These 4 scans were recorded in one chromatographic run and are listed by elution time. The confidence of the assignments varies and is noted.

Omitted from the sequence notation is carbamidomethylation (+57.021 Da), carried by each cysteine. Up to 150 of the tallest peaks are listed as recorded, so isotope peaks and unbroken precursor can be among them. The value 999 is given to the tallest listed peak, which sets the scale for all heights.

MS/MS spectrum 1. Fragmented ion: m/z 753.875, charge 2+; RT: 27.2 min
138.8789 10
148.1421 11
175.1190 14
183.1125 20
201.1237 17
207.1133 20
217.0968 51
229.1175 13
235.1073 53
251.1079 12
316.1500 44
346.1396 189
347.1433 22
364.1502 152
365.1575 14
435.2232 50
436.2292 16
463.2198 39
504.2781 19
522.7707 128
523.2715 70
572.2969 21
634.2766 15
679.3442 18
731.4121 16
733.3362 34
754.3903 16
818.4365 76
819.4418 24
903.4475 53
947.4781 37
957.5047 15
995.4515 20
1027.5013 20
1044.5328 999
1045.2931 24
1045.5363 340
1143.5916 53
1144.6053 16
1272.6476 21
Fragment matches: y1 = 175.1190; y4 = 504.2781; y6 = 731.4121; y7 = 818.4365; y8 = 947.4781; y9 = 1044.5328; y9(2+) = 522.7707; y10 = 1143.5916; y10(2+) = 572.2969; y11 = 1272.6476; b2 = 235.1073; b3 = 364.1502; b4 = 463.2198; y9-NH3 = 1027.5013; b2-H2O = 217.0968; b3-H2O = 346.1396; a2 = 207.1133; a4 = 435.2232; int(VT-H2O) = 183.1125; int(VT) = 201.1237; int(EV) = 229.1175; int(SEV) = 316.1500; b3-H2O iso1 = 347.1433; a4 iso1 = 436.2292; y9(2+) iso1 = 523.2715; y7 iso1 = 819.4418; y9 iso1 = 1045.5363
Sequence: FSEVPESQVTVQ(deam)R
P(correct): 0.90
Other candidates: none
Formula: C65H103N17O24; Theoretical neutral mass: 1505.7362 Da; Matched intensity: 91%; Source protein: Inositol-3-phosphate synthase (ino1, A0A0D8FT57); Precursor neutral mass: 1505.735 Da

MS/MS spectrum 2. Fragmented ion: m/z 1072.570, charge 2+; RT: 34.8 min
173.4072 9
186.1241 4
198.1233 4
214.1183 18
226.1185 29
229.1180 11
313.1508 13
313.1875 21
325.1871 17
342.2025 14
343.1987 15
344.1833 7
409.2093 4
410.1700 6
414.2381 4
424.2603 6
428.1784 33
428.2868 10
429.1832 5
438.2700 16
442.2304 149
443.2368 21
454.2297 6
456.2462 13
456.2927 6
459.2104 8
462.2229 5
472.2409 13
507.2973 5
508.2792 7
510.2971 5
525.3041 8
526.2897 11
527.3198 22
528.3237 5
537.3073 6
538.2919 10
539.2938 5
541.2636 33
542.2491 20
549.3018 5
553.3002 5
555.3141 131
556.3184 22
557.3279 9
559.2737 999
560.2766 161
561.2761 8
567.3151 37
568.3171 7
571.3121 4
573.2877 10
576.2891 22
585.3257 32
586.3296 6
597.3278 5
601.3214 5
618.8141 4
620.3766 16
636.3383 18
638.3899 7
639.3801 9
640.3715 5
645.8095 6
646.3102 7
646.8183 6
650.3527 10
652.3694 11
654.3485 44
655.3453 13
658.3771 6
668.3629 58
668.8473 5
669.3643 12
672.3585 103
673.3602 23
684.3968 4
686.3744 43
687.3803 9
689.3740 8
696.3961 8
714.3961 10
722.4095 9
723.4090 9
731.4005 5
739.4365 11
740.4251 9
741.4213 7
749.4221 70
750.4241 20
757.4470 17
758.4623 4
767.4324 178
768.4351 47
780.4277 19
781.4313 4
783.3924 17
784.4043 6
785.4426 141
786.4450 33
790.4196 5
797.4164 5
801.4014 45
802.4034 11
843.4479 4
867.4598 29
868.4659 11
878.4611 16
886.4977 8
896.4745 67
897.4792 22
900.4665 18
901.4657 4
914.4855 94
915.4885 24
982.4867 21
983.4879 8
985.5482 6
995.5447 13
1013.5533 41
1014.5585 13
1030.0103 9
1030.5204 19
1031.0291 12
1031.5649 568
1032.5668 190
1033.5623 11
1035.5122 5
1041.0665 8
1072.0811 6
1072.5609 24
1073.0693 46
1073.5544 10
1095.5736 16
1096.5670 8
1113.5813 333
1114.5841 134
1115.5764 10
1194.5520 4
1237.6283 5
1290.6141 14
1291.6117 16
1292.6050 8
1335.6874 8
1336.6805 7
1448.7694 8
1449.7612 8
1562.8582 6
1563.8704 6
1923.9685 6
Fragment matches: y16(2+) = 886.4977; b2 = 229.1180; b5 = 472.2409; b6 = 585.3257; b7 = 672.3585; b8 = 785.4426; b9 = 914.4855; y6-NH3 = 714.3961; b5-H2O = 454.2297; b6-H2O = 567.3151; b7-H2O = 654.3485; b8-H2O = 767.4324; b9-H2O = 896.4745; b16-H2O(2+) = 790.4196; a6 = 557.3279; a8 = 757.4470; b6-H2O iso1 = 568.3171; b6 iso1 = 586.3296; b7 iso1 = 673.3602; b8-H2O iso1 = 768.4351; b8 iso1 = 786.4450; b9-H2O iso1 = 897.4792; b9 iso1 = 915.4885
Sequence: VEGSVLSLEGKAN(deam)QLAQMIR
P(correct): 0.25
Other candidates: VEGSVLSLEGKANQLAQ(deam)MIR 0.15; VEGSVLSLEGKANQ(deam)LAQMIR 0.15; anything else 0.45
Precursor neutral mass: 2143.125 Da

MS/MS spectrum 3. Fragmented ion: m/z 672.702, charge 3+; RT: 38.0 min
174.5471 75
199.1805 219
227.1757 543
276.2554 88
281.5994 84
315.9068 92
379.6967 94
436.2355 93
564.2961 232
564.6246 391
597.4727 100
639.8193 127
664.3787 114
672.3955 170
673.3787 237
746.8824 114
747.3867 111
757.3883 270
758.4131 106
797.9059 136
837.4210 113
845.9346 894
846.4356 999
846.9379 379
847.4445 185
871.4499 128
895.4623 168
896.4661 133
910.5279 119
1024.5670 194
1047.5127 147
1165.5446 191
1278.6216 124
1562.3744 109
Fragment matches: y9 = 1165.5446; y10 = 1278.6216; y10(2+) = 639.8193; y12(2+) = 746.8824; y14(2+) = 845.9346; y15(2+) = 895.4623; b2 = 227.1757; y14-NH3(2+) = 837.4210; a2 = 199.1805; y12(2+) iso1 = 747.3867; y14(2+) iso1 = 846.4356; y14(2+) iso2 = 846.9379; y14(2+) iso3 = 847.4445
Sequence: ILVPTTILAQQHYDTFR
P(correct): 0.90
Other candidates: none
Formula: C93H146N24O26; Theoretical neutral mass: 2015.0840 Da; Matched intensity: 57%; Source protein: Transcription-repair-coupling factor (mfd, A0A0D8FXS6); Precursor neutral mass: 2015.084 Da; Cleavage: one end was not made by the enzyme

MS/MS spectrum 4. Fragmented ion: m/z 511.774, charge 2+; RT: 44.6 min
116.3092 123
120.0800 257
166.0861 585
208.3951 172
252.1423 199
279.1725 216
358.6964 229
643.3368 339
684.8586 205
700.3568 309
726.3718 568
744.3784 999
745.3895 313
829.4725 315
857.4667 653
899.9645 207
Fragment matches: y1 = 166.0861; y2 = 279.1725; b6 = 643.3368; b7 = 744.3784; b8 = 857.4667; b7-H2O = 726.3718; a8 = 829.4725; Imm-F = 120.0800
Sequence: GRNPFATLF
P(correct): 0.80
Other candidates: anything else 0.20
Precursor neutral mass: 1021.533 Da

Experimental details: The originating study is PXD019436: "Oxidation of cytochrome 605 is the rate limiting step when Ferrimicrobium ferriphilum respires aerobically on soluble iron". Species: Ferrimicrobium acidiphilum DSM 19497. The sample: strain: DSM 19497; material: cells. The enzyme used for digestion was trypsin. Run on Orbitrap Fusion, fragmented with HCD.